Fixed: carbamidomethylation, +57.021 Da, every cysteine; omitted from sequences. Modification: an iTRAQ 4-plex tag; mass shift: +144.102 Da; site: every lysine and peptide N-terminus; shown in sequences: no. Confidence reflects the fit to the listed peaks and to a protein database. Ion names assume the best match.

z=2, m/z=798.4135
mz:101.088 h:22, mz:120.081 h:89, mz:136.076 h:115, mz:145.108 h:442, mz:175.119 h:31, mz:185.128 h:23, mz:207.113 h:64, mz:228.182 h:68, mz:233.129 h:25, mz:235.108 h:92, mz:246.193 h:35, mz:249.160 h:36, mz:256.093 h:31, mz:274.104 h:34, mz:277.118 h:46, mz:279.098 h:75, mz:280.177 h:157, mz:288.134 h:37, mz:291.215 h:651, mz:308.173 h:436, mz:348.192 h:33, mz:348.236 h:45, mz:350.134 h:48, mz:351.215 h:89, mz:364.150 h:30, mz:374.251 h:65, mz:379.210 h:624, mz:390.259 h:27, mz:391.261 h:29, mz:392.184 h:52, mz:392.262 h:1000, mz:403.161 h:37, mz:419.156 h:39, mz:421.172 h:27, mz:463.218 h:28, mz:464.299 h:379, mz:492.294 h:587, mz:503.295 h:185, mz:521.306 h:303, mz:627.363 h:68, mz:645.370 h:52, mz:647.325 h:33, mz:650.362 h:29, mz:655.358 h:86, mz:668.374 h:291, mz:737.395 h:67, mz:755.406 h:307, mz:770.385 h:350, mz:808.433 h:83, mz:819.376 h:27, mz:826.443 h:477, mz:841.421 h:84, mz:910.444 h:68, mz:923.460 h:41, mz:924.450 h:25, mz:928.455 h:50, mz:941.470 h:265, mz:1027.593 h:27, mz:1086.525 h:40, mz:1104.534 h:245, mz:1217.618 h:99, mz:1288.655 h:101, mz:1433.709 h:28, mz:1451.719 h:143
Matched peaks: 392.262: y_2, 291.215: y_1, 379.210: b_2, 492.294: b_3, 826.443: y_6, 145.108: tag ion, 308.173: b_1, 464.299: a_3, 770.385: b_5, 755.406: y_5, 521.306: y_3, 668.374: y_4, 941.470: y_7, 1104.534: y_8, 503.295: y_3-18, 280.177: a_1, 136.076: imm. Y, 1288.655: y_10, 1217.618: y_9, 235.108: int. SF, 120.081: imm. F, 351.215: a_2, 655.358: b_4, 841.421: b_6, 808.433: y_6-18, 279.098: int. YD, 627.363: a_4, 910.444: b_7-18, 737.395: y_5-18, 374.251: y_2-18, 207.113: int. SF-28, 392.184: int. LYD, 928.455: b_7, 350.134: int. YDA, 277.118: int. FE, 923.460: y_7-18, 1086.525: y_8-18, 274.104: int. DAS, 348.192: int. ALY, 256.093: int. DAS-18, 364.150: int. SFE, 650.362: y_4-18, 463.218: int. ALYD, 421.172: int. DASF, 924.450: y_7-17, 185.128: int. AL
Interpretation: YALYDASFETK
ID confidence: 0.99
Mods: only the fixed ones
Calculated mass: 1594.8123 Da
Precursor error: +0.1 ppm
Share of listed intensity explained: 92%
Bond coverage: 10 of 10
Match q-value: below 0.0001
Protein's organism: Mus musculus
Measured neutral mass: 1594.812 Da
Order not fixed by the main ion series: none

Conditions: Source organism: Mus musculus. Conditions of this sample: material: sperm; itraq mix: Cmtm4 knockout and wild type. Digestion protease: trypsin. Measurements were performed with Q Exactive as the instrument.